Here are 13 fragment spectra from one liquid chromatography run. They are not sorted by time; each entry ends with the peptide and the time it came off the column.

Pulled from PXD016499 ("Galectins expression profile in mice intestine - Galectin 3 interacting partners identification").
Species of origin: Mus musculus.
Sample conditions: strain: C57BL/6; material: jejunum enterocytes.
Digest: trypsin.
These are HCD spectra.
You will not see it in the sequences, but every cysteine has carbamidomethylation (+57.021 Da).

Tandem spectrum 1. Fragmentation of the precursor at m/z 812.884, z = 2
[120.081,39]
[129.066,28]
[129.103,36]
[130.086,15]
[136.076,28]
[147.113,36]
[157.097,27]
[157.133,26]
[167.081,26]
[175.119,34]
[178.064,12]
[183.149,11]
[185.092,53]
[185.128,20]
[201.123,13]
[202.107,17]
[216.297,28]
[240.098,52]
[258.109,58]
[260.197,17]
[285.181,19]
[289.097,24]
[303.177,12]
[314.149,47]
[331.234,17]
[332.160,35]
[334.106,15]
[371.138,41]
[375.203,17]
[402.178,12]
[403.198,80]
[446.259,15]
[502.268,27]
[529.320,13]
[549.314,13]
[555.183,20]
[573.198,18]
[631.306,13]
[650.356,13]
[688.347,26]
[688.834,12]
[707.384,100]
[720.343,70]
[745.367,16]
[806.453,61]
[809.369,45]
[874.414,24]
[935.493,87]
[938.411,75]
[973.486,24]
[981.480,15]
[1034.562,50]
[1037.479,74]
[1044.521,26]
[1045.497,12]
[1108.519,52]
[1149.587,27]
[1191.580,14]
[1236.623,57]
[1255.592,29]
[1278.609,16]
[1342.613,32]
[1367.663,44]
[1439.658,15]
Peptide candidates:
* EQMSDVEVGTFVQR (confidence 0.99)
Ion assignments: 120.081 (imm. F); 175.119 (y1); 240.098 (b2-H2O); 258.109 (b2); 303.177 (y2); 334.106 (internal MSD); 371.138 (b3-H2O); 375.203 (internal FVQ); 549.314 (y4); 573.198 (b5-H2O); 650.356 (y5); 707.384 (y6); 806.453 (y7); 935.493 (y8); 1034.562 (y9); 1149.587 (y10); 1236.623 (y11); 1367.663 (y12)
Elution time: 61.6 minutes

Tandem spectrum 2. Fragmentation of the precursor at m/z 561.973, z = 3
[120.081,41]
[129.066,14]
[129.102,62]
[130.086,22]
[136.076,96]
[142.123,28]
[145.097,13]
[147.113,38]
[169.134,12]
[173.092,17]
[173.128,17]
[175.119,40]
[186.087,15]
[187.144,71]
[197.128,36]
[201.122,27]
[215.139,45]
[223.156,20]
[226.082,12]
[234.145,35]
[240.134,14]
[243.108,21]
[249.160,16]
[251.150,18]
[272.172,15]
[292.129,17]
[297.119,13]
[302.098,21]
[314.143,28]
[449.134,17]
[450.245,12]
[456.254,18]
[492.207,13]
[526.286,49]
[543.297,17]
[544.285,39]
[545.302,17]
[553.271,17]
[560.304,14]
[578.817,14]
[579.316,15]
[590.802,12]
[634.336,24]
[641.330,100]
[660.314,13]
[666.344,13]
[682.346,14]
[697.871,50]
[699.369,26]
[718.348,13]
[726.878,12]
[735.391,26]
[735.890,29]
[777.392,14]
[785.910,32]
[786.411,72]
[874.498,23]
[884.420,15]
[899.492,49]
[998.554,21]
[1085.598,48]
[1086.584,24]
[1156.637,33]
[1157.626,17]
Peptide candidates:
* ITANQASVISHQSLSK (confidence 0.99)
Ion assignments: 129.102 (y1-H2O); 130.086 (y1-NH3); 147.113 (y1); 187.144 (a2); 197.128 (b2-H2O); 215.139 (b2); 234.145 (y2); 314.143 (internal ANQ); 450.245 (y8 2+); 543.297 (y10 2+); 545.302 (y5-NH3); 578.817 (y11 2+); 579.316 (y11 2+ 13C); 634.336 (y12-NH3 2+); 682.346 (y6-NH3); 699.369 (y6); 726.878 (y14-NH3 2+); 735.391 (y14 2+); 735.890 (y14 2+ 13C); 777.392 (y15-NH3 2+); 785.910 (y15 2+); 786.411 (y7); 899.492 (y8); 998.554 (y9); 1085.598 (y10); 1156.637 (y11)
Elution time: 37.8 minutes

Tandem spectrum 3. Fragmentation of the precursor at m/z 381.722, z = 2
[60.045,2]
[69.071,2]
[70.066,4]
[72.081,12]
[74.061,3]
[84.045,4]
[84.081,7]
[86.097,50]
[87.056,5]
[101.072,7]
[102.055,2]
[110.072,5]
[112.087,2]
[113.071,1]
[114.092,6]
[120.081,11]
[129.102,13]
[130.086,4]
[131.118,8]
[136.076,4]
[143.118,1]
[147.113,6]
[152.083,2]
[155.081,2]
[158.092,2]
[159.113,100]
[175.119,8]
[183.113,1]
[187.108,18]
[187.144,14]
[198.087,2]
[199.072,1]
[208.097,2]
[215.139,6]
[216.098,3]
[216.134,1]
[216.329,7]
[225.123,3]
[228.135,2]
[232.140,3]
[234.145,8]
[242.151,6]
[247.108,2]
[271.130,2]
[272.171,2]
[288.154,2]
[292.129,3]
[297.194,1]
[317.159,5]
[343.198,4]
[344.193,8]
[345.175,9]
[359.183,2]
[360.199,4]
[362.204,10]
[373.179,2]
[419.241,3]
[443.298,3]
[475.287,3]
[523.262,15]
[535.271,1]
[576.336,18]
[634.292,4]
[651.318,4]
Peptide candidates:
* SVTIQSK (confidence 0.95)
Ion assignments: 60.045 (a1); 72.081 (imm. V); 74.061 (imm. T); 84.045 (imm. Q-NH3); 84.081 (imm. K-NH3); 86.097 (imm. L/I); 101.072 (imm. Q); 129.102 (y1-H2O); 130.086 (y1-NH3); 147.113 (y1); 159.113 (a2); 187.108 (b2); 187.144 (internal TI-CO); 198.087 (internal QS-H2O); 215.139 (internal TI); 216.098 (internal QS); 216.134 (y2-H2O); 234.145 (y2); 242.151 (internal IQ); 288.154 (b3); 343.198 (internal TIQ); 344.193 (y3-H2O); 345.175 (y3-NH3); 362.204 (y3); 475.287 (y4); 576.336 (y5)
Elution time: 21.0 minutes

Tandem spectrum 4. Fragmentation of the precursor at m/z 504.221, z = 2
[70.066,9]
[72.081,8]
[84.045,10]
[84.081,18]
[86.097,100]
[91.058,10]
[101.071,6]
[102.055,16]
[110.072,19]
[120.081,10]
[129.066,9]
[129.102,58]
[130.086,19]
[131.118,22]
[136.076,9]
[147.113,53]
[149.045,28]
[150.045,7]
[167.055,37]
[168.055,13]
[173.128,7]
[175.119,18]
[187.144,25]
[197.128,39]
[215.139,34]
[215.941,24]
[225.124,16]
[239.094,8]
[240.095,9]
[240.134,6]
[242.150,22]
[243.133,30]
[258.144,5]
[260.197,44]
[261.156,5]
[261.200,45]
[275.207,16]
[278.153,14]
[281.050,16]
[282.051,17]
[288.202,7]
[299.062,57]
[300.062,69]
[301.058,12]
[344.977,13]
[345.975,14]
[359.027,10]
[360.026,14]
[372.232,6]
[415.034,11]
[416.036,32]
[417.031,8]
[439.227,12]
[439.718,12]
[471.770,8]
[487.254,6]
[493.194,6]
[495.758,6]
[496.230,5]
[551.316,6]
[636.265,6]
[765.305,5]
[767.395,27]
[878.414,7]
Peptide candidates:
* EIENEDMK (confidence 0.99)
Ion assignments: 84.045 (imm. E-H2O); 84.081 (imm. K-NH3); 86.097 (imm. L/I); 102.055 (a1); 129.102 (y1-H2O); 130.086 (y1-NH3); 147.113 (y1); 215.139 (a2); 225.124 (b2-H2O); 243.133 (b2); 278.153 (y2); 636.265 (y5); 765.305 (y6)
Elution time: 24.3 minutes

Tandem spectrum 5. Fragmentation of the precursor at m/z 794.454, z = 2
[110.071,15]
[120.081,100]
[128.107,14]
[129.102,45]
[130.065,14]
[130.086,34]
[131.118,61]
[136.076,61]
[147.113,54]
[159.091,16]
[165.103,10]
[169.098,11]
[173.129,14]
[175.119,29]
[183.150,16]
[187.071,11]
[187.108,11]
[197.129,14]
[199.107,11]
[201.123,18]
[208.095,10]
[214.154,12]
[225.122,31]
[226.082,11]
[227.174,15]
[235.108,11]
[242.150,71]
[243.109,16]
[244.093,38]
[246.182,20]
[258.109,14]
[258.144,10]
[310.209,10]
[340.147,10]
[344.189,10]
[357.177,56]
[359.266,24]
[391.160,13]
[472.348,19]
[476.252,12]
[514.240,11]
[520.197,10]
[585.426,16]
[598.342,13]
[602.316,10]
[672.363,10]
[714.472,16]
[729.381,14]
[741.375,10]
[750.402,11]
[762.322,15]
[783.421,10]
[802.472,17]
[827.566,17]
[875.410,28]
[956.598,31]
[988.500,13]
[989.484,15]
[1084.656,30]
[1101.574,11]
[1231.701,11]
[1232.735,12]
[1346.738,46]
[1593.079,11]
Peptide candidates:
* LQDFQEIELLLVK (confidence 0.99)
Ion assignments: 120.081 (imm. F); 129.102 (y1-H2O); 130.086 (y1-NH3); 147.113 (y1); 214.154 (a2); 225.122 (b2-NH3); 227.174 (internal LL); 242.150 (b2); 244.093 (internal QD); 246.182 (y2); 258.109 (internal QE); 340.147 (b3-NH3); 357.177 (b3); 359.266 (y3); 391.160 (internal QDF); 472.348 (y4); 585.426 (y5); 714.472 (y6); 827.566 (y7); 956.598 (y8); 1084.656 (y9); 1346.738 (y11)
Elution time: 95.9 minutes

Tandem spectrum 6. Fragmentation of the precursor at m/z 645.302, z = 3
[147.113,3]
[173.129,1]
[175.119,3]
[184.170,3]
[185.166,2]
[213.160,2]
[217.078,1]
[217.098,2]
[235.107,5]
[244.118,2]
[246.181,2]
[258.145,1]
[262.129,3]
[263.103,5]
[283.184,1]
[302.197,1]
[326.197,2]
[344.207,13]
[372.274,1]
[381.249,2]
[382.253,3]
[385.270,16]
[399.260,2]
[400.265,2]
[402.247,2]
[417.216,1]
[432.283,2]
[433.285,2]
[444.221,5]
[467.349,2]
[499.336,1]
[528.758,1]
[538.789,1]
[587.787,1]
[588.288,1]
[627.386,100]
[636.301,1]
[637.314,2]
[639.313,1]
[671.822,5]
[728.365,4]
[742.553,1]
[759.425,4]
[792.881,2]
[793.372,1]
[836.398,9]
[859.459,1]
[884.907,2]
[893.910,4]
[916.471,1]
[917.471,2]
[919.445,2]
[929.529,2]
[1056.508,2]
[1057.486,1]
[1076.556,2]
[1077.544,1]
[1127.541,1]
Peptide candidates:
* FDSELSQAHEETQREK (confidence 0.99)
Ion assignments: 147.113 (y1); 235.107 (a2); 258.145 (y2-H2O); 263.103 (b2); 528.758 (y8 2+); 671.822 (y11 2+); 728.365 (y12 2+); 792.881 (y13 2+); 836.398 (y14 2+); 884.907 (y15-H2O 2+); 893.910 (y15 2+); 919.445 (y7); 1056.508 (y8); 1127.541 (y9)
Elution time: 28.1 minutes

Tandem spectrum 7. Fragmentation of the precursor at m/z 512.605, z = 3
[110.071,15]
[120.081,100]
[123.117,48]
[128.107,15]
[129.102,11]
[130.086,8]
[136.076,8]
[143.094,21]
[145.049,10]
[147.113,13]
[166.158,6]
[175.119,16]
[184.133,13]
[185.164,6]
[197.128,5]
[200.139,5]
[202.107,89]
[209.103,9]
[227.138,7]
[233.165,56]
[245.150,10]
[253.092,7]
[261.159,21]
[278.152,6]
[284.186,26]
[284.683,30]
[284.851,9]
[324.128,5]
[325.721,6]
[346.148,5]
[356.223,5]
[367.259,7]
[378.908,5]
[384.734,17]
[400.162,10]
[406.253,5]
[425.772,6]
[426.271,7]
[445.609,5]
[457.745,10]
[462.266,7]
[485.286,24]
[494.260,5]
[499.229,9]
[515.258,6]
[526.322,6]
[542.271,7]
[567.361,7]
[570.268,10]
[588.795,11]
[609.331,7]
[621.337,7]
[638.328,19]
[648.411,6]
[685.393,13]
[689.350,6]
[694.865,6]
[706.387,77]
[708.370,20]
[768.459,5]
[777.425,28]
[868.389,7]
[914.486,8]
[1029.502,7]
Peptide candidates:
* FLVFDHAPFSSIR (confidence 0.99)
Ion assignments: 110.071 (imm. H); 120.081 (imm. F); 175.119 (y1); 209.103 (internal HA); 233.165 (a2); 253.092 (internal DH); 261.159 (b2); 324.128 (internal DHA); 400.162 (internal FDH); 457.745 (y8 2+); 462.266 (y4); 499.229 (internal VFDH); 515.258 (y9 2+); 588.795 (y10 2+); 609.331 (y5); 638.328 (y11 2+); 694.865 (y12 2+); 706.387 (y6); 777.425 (y7); 914.486 (y8); 1029.502 (y9)
Elution time: 74.9 minutes

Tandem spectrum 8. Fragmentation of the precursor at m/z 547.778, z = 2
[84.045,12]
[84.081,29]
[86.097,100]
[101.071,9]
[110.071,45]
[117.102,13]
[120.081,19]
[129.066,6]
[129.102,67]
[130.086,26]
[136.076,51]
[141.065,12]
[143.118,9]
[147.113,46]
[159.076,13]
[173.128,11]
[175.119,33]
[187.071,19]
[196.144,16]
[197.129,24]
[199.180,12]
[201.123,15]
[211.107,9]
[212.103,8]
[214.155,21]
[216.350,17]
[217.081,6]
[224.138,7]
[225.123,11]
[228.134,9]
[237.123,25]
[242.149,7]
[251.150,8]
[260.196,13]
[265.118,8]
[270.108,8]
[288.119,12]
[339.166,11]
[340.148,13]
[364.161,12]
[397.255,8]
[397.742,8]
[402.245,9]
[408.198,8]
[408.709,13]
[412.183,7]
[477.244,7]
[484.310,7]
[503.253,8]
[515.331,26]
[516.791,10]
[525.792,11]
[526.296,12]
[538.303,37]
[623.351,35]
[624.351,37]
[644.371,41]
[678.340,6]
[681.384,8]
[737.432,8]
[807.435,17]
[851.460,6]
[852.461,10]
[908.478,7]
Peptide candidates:
* ADTYELQVR (confidence 0.99)
Ion assignments: 84.045 (imm. E-H2O); 86.097 (imm. L/I); 101.071 (imm. Q); 136.076 (imm. Y); 159.076 (a2); 175.119 (y1); 187.071 (b2); 270.108 (b3-H2O); 288.119 (b3); 402.245 (y3); 503.253 (y8-H2O 2+); 515.331 (y4); 644.371 (y5); 807.435 (y6); 908.478 (y7)
Probable co-eluting peptide: QLDLPEHLK/2 at m/z 546.81, with 147.113 (y1); 242.149 (b2); 260.196 (y2); 397.255 (y3); 526.296 (y4); 623.351 (y5); 851.460 (y7)
Elution time: 43.7 minutes

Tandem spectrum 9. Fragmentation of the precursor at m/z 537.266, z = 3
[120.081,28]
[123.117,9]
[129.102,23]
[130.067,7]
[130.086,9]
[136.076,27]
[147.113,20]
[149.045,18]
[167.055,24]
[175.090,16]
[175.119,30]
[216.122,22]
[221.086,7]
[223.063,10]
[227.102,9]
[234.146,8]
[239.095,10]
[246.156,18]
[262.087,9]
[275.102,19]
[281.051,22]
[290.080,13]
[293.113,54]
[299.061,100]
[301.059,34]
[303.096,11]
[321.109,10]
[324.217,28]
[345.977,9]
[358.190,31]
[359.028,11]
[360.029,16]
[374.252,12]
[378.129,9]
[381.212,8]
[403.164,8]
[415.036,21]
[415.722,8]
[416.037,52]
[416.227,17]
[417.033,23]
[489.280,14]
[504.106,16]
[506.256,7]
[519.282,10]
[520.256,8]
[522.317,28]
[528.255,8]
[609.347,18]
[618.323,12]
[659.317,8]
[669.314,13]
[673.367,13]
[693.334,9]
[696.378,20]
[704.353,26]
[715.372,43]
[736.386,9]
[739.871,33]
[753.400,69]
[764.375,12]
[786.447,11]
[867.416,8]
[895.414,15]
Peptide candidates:
* MAFRYPEPEDKAR (confidence 0.99)
Ion assignments: 120.081 (imm. F); 136.076 (imm. Y); 175.090 (a2); 175.119 (y1); 246.156 (y2); 358.190 (y6 2+); 374.252 (y3); 489.280 (y4); 506.256 (b4); 618.323 (y5); 669.314 (b5); 704.353 (y11 2+); 715.372 (y6); 739.871 (y12 2+); 867.416 (a7); 895.414 (b7)
Elution time: 36.6 minutes

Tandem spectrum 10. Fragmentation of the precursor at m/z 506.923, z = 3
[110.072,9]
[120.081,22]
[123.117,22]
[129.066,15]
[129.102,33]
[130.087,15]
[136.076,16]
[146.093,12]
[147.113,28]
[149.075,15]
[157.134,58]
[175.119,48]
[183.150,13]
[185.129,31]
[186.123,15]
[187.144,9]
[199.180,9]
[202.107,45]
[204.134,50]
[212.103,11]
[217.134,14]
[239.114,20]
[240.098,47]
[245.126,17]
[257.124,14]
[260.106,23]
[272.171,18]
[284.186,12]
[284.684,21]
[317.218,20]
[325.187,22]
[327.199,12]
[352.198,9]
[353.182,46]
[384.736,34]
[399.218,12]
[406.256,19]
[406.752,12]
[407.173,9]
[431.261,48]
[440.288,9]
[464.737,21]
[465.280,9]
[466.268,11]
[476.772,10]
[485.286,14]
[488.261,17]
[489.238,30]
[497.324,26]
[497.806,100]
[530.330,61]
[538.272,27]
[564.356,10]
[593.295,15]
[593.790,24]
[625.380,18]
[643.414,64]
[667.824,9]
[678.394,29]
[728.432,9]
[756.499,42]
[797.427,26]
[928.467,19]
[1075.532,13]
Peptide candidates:
* ALMQFMGDQPKPR (confidence 0.99)
Ion assignments: 120.081 (imm. F); 157.134 (a2); 175.119 (y1); 185.129 (b2); 272.171 (y2); 399.218 (y7 2+); 407.173 (internal MQF); 464.737 (y8 2+); 497.324 (y4); 538.272 (y9 2+); 593.295 (y10-H2O 2+); 593.790 (y10-NH3 2+); 625.380 (y5); 667.824 (y11 2+); 797.427 (y7); 928.467 (y8); 1075.532 (y9)
Probable co-eluting peptide: QQILVNIGK/2 at m/z 506.81, with 147.113 (y1); 204.134 (y2); 257.124 (b2); 317.218 (y3); 431.261 (y4); 530.330 (y5); 643.414 (y6); 756.499 (y7)
Elution time: 49.8 minutes

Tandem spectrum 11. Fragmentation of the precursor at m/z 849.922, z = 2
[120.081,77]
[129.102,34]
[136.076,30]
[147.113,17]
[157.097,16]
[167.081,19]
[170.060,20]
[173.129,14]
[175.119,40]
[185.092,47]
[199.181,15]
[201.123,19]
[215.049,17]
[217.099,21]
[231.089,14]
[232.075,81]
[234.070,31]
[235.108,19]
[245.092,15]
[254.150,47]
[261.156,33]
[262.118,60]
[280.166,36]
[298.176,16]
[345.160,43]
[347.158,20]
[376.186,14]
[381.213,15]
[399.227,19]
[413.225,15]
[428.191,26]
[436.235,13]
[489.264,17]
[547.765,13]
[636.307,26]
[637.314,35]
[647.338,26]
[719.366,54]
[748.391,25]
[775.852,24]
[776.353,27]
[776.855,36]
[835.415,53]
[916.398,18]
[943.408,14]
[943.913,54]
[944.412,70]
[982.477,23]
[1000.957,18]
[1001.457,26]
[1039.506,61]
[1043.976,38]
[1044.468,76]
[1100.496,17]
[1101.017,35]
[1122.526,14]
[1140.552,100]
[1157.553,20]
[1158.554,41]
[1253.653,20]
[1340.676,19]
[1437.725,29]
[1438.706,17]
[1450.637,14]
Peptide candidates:
* FNPSITGFSTGTLDNK (confidence 0.99)
Ion assignments: 120.081 (imm. F); 129.102 (y1-H2O); 147.113 (y1); 245.092 (b2-NH3); 261.156 (y2); 262.118 (b2); 280.166 (internal PSI-H2O); 298.176 (internal PSI); 347.158 (internal STGT); 376.186 (y3); 399.227 (internal PSIT); 428.191 (b4-H2O); 489.264 (y4); 647.338 (y6); 719.366 (y14 2+); 748.391 (y7); 835.415 (y8); 982.477 (y9); 1039.506 (y10); 1122.526 (y11-H2O); 1140.552 (y11); 1253.653 (y12); 1340.676 (y13); 1437.725 (y14); 1438.706 (b14)
Elution time: 67.9 minutes

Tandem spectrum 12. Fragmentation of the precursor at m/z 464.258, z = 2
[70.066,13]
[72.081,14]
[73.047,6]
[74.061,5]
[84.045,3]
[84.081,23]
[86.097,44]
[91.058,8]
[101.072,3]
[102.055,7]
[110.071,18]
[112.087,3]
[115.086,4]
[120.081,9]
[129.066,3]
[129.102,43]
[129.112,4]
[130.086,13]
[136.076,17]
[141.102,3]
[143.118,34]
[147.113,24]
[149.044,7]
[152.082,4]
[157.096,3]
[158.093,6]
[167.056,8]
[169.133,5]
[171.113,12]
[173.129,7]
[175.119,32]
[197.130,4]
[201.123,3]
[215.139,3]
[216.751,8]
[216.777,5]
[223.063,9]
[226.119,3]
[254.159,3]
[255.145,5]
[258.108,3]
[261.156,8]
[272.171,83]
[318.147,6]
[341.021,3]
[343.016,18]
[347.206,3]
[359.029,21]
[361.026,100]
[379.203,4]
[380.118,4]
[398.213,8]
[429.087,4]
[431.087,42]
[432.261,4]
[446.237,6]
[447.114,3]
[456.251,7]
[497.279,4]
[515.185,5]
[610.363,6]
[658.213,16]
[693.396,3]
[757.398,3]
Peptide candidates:
* GLM(ox)LVHNK (confidence 0.99)
Ion assignments: 72.081 (imm. V); 84.081 (imm. K-NH3); 86.097 (imm. L/I); 110.071 (imm. H); 129.102 (y1-H2O); 130.086 (y1-NH3); 143.118 (a2); 147.113 (y1); 171.113 (b2); 261.156 (y2); 318.147 (b3); 347.206 (y6-CH4SO 2+); 379.203 (y6 2+); 398.213 (y3); 497.279 (y4); 610.363 (y5); 693.396 (y6-CH4SO); 757.398 (y6)
Elution time: 25.2 minutes

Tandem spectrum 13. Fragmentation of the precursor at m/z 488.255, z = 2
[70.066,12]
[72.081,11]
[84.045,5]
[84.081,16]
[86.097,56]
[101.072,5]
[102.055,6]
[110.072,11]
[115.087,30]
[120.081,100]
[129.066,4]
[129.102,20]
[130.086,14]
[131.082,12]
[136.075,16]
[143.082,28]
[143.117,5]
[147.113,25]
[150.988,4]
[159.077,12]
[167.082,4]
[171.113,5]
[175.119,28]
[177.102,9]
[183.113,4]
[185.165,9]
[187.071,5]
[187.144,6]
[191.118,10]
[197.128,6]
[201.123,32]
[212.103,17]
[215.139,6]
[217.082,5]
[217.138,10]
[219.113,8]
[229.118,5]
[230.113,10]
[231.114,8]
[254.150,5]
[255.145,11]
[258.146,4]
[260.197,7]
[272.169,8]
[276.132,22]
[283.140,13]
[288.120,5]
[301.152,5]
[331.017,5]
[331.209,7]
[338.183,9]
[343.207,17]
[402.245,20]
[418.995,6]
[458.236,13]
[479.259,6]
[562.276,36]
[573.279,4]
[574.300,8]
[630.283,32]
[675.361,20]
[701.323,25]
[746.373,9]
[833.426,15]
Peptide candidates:
* AASALCAGVR (confidence 0.99)
Ion assignments: 72.081 (imm. V); 86.097 (imm. L/I); 115.087 (a2); 143.082 (b2); 175.119 (y1); 212.103 (b3-H2O); 230.113 (b3); 283.140 (b4-H2O); 301.152 (b4); 331.209 (y3); 338.183 (y6 2+); 402.245 (y4); 562.276 (y5); 675.361 (y6); 833.426 (y8)
Elution time: 30.2 minutes